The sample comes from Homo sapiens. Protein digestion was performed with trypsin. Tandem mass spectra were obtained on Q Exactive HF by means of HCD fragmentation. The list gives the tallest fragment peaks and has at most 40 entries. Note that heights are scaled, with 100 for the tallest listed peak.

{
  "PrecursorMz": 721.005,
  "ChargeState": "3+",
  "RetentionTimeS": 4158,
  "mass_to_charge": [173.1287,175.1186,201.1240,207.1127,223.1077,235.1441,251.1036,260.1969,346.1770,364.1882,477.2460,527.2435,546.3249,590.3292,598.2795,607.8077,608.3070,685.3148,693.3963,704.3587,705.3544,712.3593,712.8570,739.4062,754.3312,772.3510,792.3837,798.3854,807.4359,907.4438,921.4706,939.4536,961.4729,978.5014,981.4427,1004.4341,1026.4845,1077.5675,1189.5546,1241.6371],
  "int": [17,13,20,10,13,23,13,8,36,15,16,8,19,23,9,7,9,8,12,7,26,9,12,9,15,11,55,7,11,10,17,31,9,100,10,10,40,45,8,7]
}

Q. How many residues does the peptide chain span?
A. Residues: 21.

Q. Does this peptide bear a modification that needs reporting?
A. None.

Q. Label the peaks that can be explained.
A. 175.1186: y1+, 477.2460: y4+, 590.3292: y5+, 705.3544: y6+, 792.3837: y7+, 939.4536: y8+, 1026.4845: y9+, 1189.5546: y10+, 201.1240: b2+, 798.3854: b9+, 346.1770: y3-NH3+, 173.1287: a2+, 223.1077: int(SY-CO), 251.1036: int(SY), 527.2435: int(PPSSSA)

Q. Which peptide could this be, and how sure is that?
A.
1. LSPPSSSAASSYSFSDLNSTR	almost certain

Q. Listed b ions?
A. b2 and b9.

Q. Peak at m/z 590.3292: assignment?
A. Identity of m/z 590.3292: y5+ - the last 5 residues (LNSTR), charge 1+.

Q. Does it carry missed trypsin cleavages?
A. Zero missed sites.